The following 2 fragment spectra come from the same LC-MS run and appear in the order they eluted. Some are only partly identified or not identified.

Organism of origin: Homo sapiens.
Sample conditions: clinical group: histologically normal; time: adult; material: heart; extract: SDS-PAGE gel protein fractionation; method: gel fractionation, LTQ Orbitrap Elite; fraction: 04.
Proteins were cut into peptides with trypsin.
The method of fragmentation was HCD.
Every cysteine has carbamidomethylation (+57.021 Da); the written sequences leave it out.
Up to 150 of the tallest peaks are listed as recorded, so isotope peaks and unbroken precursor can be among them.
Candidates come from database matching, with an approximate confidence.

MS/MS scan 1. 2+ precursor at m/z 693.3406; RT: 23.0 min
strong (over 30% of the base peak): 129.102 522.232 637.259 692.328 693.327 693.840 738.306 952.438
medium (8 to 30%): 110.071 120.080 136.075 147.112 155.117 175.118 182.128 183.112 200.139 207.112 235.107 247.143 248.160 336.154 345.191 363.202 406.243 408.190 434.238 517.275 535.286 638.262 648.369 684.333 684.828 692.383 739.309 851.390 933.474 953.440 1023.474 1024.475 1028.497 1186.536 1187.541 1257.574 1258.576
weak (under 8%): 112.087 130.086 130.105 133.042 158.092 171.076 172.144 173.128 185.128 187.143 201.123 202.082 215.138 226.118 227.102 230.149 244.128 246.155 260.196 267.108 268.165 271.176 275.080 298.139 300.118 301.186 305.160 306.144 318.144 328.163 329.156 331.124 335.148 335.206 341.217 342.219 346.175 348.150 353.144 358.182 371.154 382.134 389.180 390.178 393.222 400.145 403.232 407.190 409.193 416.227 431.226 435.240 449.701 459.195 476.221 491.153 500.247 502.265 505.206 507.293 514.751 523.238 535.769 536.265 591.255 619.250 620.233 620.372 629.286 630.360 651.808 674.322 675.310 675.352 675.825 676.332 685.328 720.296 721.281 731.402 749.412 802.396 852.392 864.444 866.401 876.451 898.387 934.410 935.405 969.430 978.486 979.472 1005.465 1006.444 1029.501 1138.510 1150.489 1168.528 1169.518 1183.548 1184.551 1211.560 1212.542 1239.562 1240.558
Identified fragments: 147.112: y1, 248.160: y2, 408.190: y3, 522.232: y4, 637.259: y5, 738.306: y6, 851.390: y7, 952.438: y8, 1023.474: y9, 1186.536: y10, 1257.574: y11, 629.286: y11(2+), 200.139: b2, 363.202: b3, 434.238: b4, 535.286: b5, 648.369: b6, 749.412: b7, 864.444: b8, 978.486: b9, 1138.510: b10, 1239.562: b11, 129.102: y1-H2O, 130.086: y1-NH3, 230.149: y2-H2O, 390.178: y3-H2O, 505.206: y4-NH3, 619.250: y5-H2O, 620.233: y5-NH3, 720.296: y6-H2O, 721.281: y6-NH3, 1005.465: y9-H2O, 1006.444: y9-NH3, 1168.528: y10-H2O, 1240.558: y11-NH3, 182.128: b2-H2O, 183.112: b2-NH3, 345.191: b3-H2O, 346.175: b3-NH3, 416.227: b4-H2O, 517.275: b5-H2O, 630.360: b6-H2O, 731.402: b7-H2O, 172.144: a2, 335.206: a3, 406.243: a4, 507.293: a5, 620.372: a6, 1211.560: a11, 684.333: parent-H2O(2+), 684.828: parent-NH3(2+), 187.143: int(TI-CO), 207.112: int(AY-CO), 215.138: int(TI), 235.107: int(AY), 275.080: int(NC), 306.144: int(AYA), 318.144: int(YAT-H2O), 331.124: int(TN(+0.98)N), 336.154: int(YAT), 407.190: int(AYAT), 491.153: int(TN(+0.98)NC), 133.042: immonium C(cam), 136.075: immonium Y, 130.105: y1-H2O iso1, 409.193: y3 iso1, 435.240: b4 iso1, 523.238: y4 iso1, 638.262: y5 iso1, 685.328: parent-NH3(2+) iso1, 739.309: y6 iso1, 852.392: y7 iso1, 953.440: y8 iso1, 1024.475: y9 iso1, 1187.541: y10 iso1, 1258.576: y11 iso1
ID: KAYATITN(+0.98)NCTK
P(correct): 99%
Close rivals: -
Precursor error: +0.7 ppm | Protein: Titin (TTN, Q8WZ42) | Residues: 26170-26181 | Taxon: Homo sapiens | Order not fixed by the main ion series: none

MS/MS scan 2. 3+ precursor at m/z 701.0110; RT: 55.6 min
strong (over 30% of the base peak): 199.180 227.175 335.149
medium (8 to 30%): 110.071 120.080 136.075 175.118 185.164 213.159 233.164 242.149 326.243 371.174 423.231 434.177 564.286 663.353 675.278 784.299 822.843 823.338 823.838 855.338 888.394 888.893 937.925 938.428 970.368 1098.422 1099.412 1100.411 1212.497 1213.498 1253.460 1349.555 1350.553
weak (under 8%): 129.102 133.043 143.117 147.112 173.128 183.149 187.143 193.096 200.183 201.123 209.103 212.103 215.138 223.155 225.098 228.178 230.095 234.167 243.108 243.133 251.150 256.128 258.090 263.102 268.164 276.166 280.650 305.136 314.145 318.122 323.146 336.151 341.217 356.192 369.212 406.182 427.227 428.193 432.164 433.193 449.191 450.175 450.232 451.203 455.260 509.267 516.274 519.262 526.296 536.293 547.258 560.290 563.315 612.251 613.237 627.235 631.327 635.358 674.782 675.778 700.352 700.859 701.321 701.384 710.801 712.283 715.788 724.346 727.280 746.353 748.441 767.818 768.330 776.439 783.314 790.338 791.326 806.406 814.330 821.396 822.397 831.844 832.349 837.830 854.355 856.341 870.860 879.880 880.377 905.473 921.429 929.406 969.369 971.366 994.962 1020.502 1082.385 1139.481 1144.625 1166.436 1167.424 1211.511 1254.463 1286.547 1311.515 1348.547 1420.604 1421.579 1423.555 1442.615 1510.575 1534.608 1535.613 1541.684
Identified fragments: 175.118: y1, 335.149: y2, 449.191: y3, 225.098: y3(2+), 612.251: y4, 727.280: y5, 784.299: y6, 855.338: y7, 970.368: y8, 1099.412: y9, 1212.497: y10, 1349.555: y11, 675.278: y11(2+), 1420.604: y12, 710.801: y12(2+), 1534.608: y13, 767.818: y13(2+), 831.844: y14(2+), 888.394: y15(2+), 937.925: y16(2+), 227.175: b2, 326.243: b3, 318.122: y2-NH3, 432.164: y3-NH3, 1082.385: y9-NH3, 822.843: y14-H2O(2+), 823.338: y14-NH3(2+), 879.880: y15-NH3(2+), 929.406: y16-NH3(2+), 199.180: a2, 185.164: int(LV-CO), 209.103: int(AH), 213.159: int(LV), 215.138: int(LE-CO), 223.155: int(HL-CO), 242.149: int(IQ), 243.108: int(QN), 243.133: int(LE), 251.150: int(HL), 314.145: int(QNA), 323.146: int(NAH), 341.217: int(VIQ), 356.192: int(IQN), 427.227: int(IQNA), 451.203: int(QNAH), 455.260: int(VIQN), 110.071: immonium H, 133.043: immonium C(cam), 136.075: immonium Y, 200.183: a2 iso1, 228.178: b2 iso1, 336.151: y2 iso1, 675.778: y11(2+) iso1, 823.838: y14-NH3(2+) iso1, 832.349: y14(2+) iso1, 856.341: y7 iso1, 880.377: y15-NH3(2+) iso1, 888.893: y15(2+) iso1, 938.428: y16(2+) iso1, 971.366: y8 iso1, 1100.411: y9 iso1, 1213.498: y10 iso1, 1350.553: y11 iso1, 1535.613: y13 iso1
ID: ILVIQNAHLEDAGN(+0.98)YNCR
P(correct): 55%
Close rivals: ILVIQNAHLEDAGNYN(+0.98)CR (prob. 45%)
Protein: Titin (TTN, Q8WZ42) | Residues: 13445-13462 | Taxon: Homo sapiens